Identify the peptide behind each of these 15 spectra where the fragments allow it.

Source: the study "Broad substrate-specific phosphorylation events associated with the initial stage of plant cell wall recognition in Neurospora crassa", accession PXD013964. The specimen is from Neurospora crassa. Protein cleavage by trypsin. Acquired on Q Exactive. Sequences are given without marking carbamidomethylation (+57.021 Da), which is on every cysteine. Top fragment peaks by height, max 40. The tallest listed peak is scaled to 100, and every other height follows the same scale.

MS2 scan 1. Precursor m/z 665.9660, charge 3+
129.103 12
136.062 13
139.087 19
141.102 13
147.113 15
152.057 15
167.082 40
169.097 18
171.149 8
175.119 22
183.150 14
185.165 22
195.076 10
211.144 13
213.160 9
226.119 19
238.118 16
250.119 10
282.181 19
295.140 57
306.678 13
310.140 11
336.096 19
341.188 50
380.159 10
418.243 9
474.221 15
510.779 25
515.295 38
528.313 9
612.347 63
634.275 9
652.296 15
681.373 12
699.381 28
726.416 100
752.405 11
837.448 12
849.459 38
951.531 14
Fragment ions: 175.12 is y1 +R, 418.24 is y4 +ATA, 515.30 is y5 +P, 612.35 is y6 +P, 306.68 is y6++, 474.22 is y9++ +PAS(+79.97), 681.37 is y7-H3PO4, 341.19 is y7-H3PO4++, 752.41 is y8-H3PO4, 849.46 is y9-H3PO4, 282.18 is internal PLA, 336.10 is internal PAS(+79.97)
Top hit: ASTPETT(+79.97)PLAPAS(+79.97)PPATAR
How sure: 45%
Close rivals: AST(+79.97)PETTPLAPAS(+79.97)PPATAR - 25%; ASTPET(+79.97)TPLAPAS(+79.97)PPATAR - 10%; AS(+79.97)TPETTPLAPAS(+79.97)PPATAR - 10%
The site of the modification is ambiguous.

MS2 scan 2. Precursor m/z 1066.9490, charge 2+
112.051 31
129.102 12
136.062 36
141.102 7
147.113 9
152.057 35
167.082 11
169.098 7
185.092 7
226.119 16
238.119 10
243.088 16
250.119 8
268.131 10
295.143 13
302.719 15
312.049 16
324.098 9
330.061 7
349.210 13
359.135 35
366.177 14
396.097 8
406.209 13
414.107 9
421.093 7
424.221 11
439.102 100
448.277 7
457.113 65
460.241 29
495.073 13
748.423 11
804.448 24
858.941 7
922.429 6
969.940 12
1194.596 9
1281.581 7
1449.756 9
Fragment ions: 147.11 is y1 +K, 460.24 is y4 +PSE, 922.43 is y10, 1281.58 is y15, 169.10 is b2 +AP, 129.10 is y1-H2O, 238.12 is b3-H2O, 366.18 is b4-H2O, 141.10 is a2
Top hit: APSQPQY(+79.97)SGSGAGGYGGAPSEK
How sure: 30%
Close rivals: APS(+79.97)QPQYSGSGAGGYGGAPSEK - 20%; APSQPQYS(+79.97)GSGAGGYGGAPSEK - 5%; something else - 45%
The site of the modification is ambiguous.

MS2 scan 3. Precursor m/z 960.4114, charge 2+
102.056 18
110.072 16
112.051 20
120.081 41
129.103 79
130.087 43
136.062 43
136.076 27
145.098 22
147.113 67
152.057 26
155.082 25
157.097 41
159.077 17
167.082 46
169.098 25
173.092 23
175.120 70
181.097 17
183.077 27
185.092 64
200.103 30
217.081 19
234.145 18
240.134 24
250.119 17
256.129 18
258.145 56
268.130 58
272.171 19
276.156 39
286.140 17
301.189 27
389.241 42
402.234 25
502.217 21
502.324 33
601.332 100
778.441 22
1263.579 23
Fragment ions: 147.11 is y1 +K, 276.16 is y2 +E, 389.24 is y3 +L, 502.32 is y4 +L, 778.44 is y6 +FE, 173.09 is b2 +AT, 129.10 is y1-H2O, 130.09 is y1-NH3, 258.15 is y2-H2O, 1263.58 is y11-H3PO4, 155.08 is b2-H2O, 145.10 is a2, 268.13 is internal TPS-H2O, 286.14 is internal TPS, 502.22 is internal PSTTD, 102.06 is imm(E), 120.08 is imm(F)
Top hit: ATPSTTDS(+79.97)ADDFELLEK
How sure: 80%
Close rivals: something else - 20%

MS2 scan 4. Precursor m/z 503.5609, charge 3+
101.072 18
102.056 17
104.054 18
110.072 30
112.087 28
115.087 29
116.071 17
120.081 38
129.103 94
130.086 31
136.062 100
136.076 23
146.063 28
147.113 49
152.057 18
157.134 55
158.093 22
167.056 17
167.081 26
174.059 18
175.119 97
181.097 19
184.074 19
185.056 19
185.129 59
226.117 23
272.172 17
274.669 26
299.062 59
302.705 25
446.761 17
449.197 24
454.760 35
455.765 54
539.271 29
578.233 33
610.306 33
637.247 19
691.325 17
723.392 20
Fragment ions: 175.12 is y1 +R, 449.20 is y3 +NC, 578.23 is y4 +E, 691.33 is y5 +L, 158.09 is y1-NH3, 102.06 is imm(E), 112.09 is imm(R-NH3)
Top hit: GRPVS(+79.97)PGSLENCR
How sure: 70%
Close rivals: GRPVSPGS(+79.97)LENCR - 10%; something else - 20%
The site of the modification is ambiguous.

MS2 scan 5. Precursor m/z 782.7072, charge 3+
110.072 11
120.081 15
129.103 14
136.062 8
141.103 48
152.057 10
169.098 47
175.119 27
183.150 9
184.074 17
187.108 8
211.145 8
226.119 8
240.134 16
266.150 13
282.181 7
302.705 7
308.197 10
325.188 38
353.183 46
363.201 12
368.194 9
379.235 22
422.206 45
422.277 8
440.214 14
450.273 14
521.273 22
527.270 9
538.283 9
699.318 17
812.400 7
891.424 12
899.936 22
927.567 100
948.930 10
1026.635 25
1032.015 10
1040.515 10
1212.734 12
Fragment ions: 175.12 is y1 +R, 363.20 is y3 +TS, 948.93 is y17++, 169.10 is b2 +AP, 266.15 is b3 +P, 379.24 is b4 +L, 450.27 is b5 +A, 899.94 is y17-H3PO4++, 1040.52 is y20-H3PO4++, 141.10 is a2, 422.28 is a5, 282.18 is internal PLA, 308.20 is internal PPL
Top hit: APPLAPPGSGRPSTRQS(+79.97)MDTSR
How sure: 30%
Close rivals: APPLAPPGSGRPS(+79.97)TRQSMDTSR - 25%; APPLAPPGS(+79.97)GRPSTRQSMDTSR - 15%; APPLAPPGSGRPST(+79.97)RQSMDTSR - 15%
The site of the modification is ambiguous.

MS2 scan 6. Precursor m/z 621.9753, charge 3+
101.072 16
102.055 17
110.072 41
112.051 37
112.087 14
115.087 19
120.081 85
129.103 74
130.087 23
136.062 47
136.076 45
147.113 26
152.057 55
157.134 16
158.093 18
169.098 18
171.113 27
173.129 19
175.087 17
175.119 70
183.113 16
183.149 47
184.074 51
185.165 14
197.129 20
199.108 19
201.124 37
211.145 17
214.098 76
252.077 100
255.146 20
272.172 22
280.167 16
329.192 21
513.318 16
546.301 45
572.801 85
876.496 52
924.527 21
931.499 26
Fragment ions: 175.12 is y1 +R, 546.30 is y5, 199.11 is b2 +TP, 158.09 is y1-NH3, 924.53 is y9-H3PO4, 171.11 is a2, 112.09 is imm(R-NH3)
Top hit: TPLSSADGLVS(+79.97)PISLNGR
How sure: 60%
Close rivals: something else - 40%

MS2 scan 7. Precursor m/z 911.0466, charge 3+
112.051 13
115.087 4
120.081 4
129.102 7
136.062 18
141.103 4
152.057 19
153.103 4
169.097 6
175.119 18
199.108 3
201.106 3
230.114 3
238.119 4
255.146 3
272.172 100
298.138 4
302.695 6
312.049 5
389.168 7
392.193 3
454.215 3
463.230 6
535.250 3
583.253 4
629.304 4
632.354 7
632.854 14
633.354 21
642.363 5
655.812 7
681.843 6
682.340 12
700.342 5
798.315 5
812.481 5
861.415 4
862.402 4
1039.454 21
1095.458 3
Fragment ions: 175.12 is y1 +R, 272.17 is y2 +P, 629.30 is y6, 655.81 is y12++, 169.10 is b2 +AP, 255.15 is y2-NH3, 463.23 is b5-H3PO4, 798.32 is b8-H3PO4, 1095.46 is b11-H3PO4, 141.10 is a2, 298.14 is internal PAE, 454.22 is internal PPMQ, 583.25 is internal PPMQE
Top hit: APPS(+79.97)QPGT(+79.97)PAEPMPPMQEVQGGDPR
How sure: 90%

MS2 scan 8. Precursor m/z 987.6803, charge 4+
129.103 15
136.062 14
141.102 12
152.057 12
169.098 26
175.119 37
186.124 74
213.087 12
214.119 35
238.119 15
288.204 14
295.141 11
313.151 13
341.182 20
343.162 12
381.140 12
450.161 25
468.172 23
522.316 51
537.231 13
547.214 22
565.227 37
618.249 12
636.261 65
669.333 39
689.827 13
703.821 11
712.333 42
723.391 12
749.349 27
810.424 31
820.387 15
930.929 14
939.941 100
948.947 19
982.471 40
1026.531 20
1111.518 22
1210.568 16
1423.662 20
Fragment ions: 175.12 is y1 +R, 288.20 is y2 +I, 522.32 is y4 +PH, 723.39 is y6 +SN, 810.42 is y7 +S, 982.47 is y9 +GD, 1111.52 is y10 +E, 1423.66 is y13 +PSQ, 712.33 is y13++, 703.82 is y13-NH3++, 381.14 is b4-H2O, 468.17 is b5-H3PO4, 565.23 is b6-H3PO4, 636.26 is b7-H3PO4, 749.35 is b8-H3PO4, 820.39 is b9-H3PO4, 141.10 is internal PA-CO, 169.10 is internal PA, 213.09 is internal PD, 295.14 is internal PSQ-H2O, 313.15 is internal PSQ, 341.18 is internal PDK
Top hit: (-17.03)-QGTES(+79.97)PALATSST(+79.97)PDKPASLAAGNEPSQEGDSSNPHIR
How sure: 20%
Close rivals: (-17.03)-QGTES(+79.97)PALATSSTPDKPAS(+79.97)LAAGNEPSQEGDSSNPHIR - 15%; (-17.03)-QGT(+79.97)ESPALATSST(+79.97)PDKPASLAAGNEPSQEGDSSNPHIR - 10%; (-17.03)-QGTES(+79.97)PALATSS(+79.97)TPDKPASLAAGNEPSQEGDSSNPHIR - 10%; something else - 45%
The site of the modification is ambiguous.

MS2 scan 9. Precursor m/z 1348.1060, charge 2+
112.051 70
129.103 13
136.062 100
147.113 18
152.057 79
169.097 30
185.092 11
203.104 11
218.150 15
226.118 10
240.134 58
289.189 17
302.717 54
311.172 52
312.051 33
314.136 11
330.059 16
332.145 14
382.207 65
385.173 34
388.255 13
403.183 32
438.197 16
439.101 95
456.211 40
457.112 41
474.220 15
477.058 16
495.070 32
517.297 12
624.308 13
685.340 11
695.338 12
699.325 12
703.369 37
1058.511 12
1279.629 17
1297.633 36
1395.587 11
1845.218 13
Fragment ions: 147.11 is y1 +K, 218.15 is y2 +A, 289.19 is y3 +A, 388.26 is y4 +V, 517.30 is y5 +E, 703.37 is y7 +GE, 203.10 is b2 +TT, 332.15 is b3 +E, 403.18 is b4 +A, 474.22 is b5 +A, 129.10 is y1-H2O, 1058.51 is y11-H3PO4, 1297.63 is y14-H3PO4, 185.09 is b2-H2O, 314.14 is b3-H2O, 385.17 is b4-H2O, 456.21 is b5-H2O, 624.31 is b7-H2O, 695.34 is b8-H2O, 240.13 is internal AAP, 311.17 is internal AAPA, 382.21 is internal PAAAA
Top hit: TTEAAPAAAASTEQPAASS(+79.97)AQGEEVAAK
How sure: 55%
Close rivals: TTEAAPAAAASTEQPAAS(+79.97)SAQGEEVAAK - 35%
The site of the modification is ambiguous.

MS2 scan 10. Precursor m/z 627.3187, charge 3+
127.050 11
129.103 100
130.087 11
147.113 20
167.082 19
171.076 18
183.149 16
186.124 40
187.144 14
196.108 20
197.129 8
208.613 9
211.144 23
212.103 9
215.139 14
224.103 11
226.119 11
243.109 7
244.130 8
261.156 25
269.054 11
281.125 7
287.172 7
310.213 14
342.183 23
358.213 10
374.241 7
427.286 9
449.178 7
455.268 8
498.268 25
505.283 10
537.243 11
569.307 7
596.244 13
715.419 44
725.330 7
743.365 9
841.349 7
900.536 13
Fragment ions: 147.11 is y1 +K, 261.16 is y2 +N, 374.24 is y3 +I, 505.28 is y4 +M, 715.42 is y6 +PL, 358.21 is y6++, 900.54 is y8 +GK, 269.05 is b2 +TS(+79.97), 129.10 is y1-H2O, 130.09 is y1-NH3, 244.13 is y2-NH3, 171.08 is b2-H3PO4, 342.18 is internal PLM, 455.27 is internal PLMI
Top hit: TS(+79.97)PNQASTIGKPLMINK
How sure: 80%
Close rivals: T(+79.97)SPNQASTIGKPLMINK - 10%; something else - 10%
The site of the modification is ambiguous.

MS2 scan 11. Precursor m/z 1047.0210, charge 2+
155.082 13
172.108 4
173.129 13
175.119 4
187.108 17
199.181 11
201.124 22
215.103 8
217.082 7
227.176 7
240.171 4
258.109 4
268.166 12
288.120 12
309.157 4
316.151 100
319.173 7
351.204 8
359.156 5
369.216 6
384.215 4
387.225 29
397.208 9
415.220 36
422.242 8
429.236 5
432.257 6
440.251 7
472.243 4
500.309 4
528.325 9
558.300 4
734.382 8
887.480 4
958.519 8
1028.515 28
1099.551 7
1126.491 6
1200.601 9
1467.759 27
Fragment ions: 175.12 is y1 +R, 319.17 is y3 +SG, 432.26 is y4 +I, 1126.49 is y11, 201.12 is b2 +SL, 316.15 is b3 +D, 415.22 is b4 +V, 558.30 is y6-H3PO4, 1028.52 is y11-H3PO4, 1099.55 is y12-H3PO4, 1200.60 is y13-H3PO4, 1467.76 is y16-H3PO4, 734.38 is y16-H3PO4++, 397.21 is b4-H2O, 173.13 is a2, 387.23 is a4, 155.08 is internal PG, 187.11 is internal DV-CO, 215.10 is internal DV, 268.17 is internal IPG, 369.22 is internal PGLT, 440.25 is internal PGLTA
Top hit: SLDVIPGLTAPNSTAGS(+79.97)ISGR
How sure: 85%
Close rivals: SLDVIPGLTAPNST(+79.97)AGSISGR - 5%; SLDVIPGLTAPNS(+79.97)TAGSISGR - 5%
The site of the modification is ambiguous.

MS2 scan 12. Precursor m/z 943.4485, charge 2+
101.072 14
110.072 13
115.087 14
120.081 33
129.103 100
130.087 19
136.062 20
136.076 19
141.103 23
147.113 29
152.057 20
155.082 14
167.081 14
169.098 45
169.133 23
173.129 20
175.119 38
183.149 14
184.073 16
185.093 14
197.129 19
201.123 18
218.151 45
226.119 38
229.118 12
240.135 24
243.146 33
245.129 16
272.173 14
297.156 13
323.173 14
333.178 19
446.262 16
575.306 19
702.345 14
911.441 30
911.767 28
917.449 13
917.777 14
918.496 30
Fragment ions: 147.11 is y1 +K, 218.15 is y2 +A, 333.18 is y3 +D, 446.26 is y4 +L, 575.31 is y5 +E, 918.50 is y8 +PFV, 243.15 is b2 +KN, 129.10 is y1-H2O, 130.09 is y1-NH3, 201.12 is y2-NH3, 226.12 is b2-NH3, 101.07 is imm(Q), 120.08 is imm(F)
Top hit: KNS(+79.97)VTTEQPFVELDAK
How sure: 40%
Close rivals: KNSVTT(+79.97)EQPFVELDAK - 25%; KNSVT(+79.97)TEQPFVELDAK - 20%
The site of the modification is ambiguous.

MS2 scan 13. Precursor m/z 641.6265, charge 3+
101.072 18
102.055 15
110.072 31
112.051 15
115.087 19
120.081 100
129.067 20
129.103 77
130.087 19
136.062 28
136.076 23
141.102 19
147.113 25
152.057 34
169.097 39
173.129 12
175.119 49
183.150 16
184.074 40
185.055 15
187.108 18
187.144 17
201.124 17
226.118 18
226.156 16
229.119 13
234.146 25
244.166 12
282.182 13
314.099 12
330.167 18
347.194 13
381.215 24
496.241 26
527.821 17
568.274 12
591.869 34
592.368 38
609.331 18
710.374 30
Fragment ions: 147.11 is y1 +K, 234.15 is y2 +S, 381.22 is y3 +F, 496.24 is y4 +D, 609.33 is y5 +I, 710.37 is y6 +T, 129.10 is y1-H2O, 130.09 is y1-NH3, 330.17 is internal TID, 120.08 is imm(F)
Top hit: S(+79.97)SSKDVLDSDVTIDFSK
How sure: 25%
Close rivals: SS(+79.97)SKDVLDSDVTIDFSK - 20%; SSSKDVLDS(+79.97)DVTIDFSK - 20%; SSS(+79.97)KDVLDSDVTIDFSK - 20%
The site of the modification is ambiguous.

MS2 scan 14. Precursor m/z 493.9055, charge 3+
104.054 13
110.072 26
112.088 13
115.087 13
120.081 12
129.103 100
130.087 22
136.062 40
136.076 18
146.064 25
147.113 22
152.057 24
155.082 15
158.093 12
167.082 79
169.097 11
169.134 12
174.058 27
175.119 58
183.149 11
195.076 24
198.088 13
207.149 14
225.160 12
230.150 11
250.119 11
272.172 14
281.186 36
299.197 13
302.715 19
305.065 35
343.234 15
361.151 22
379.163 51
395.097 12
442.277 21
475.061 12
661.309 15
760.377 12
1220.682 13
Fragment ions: 175.12 is y1 +R, 442.28 is y4 +PAV, 158.09 is y1-NH3, 104.05 is imm(M), 112.09 is imm(R-NH3)
Top hit: QATTM(+15.99)S(+79.97)PPKPAVR
How sure: 40%
Close rivals: QAT(+79.97)TM(+15.99)SPPKPAVR - 10%; QATT(+79.97)M(+15.99)SPPKPAVR - 10%; something else - 40%
The site of the modification is ambiguous.

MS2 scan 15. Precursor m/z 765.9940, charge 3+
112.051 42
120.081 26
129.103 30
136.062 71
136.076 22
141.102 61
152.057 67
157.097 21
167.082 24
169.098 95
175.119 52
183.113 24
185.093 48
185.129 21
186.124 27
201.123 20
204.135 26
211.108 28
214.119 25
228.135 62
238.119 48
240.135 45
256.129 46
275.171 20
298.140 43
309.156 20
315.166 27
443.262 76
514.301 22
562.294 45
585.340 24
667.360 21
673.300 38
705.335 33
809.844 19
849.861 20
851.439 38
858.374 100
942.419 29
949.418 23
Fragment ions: 175.12 is y1 +R, 705.34 is y6, 228.14 is b2 +LN, 315.17 is b3 +S, 673.30 is y12-H3PO4++, 809.84 is y15-H3PO4++, 858.37 is y16-H3PO4++, 942.42 is y18-H3PO4++, 211.11 is b2-NH3, 298.14 is b3-NH3, 562.29 is b6-H2O, 238.12 is internal SPA-H2O, 256.13 is internal SPA
Top hit: LNSPAPGTDGRNS(+79.97)EDEGVNMR
How sure: 85%
Close rivals: something else - 15%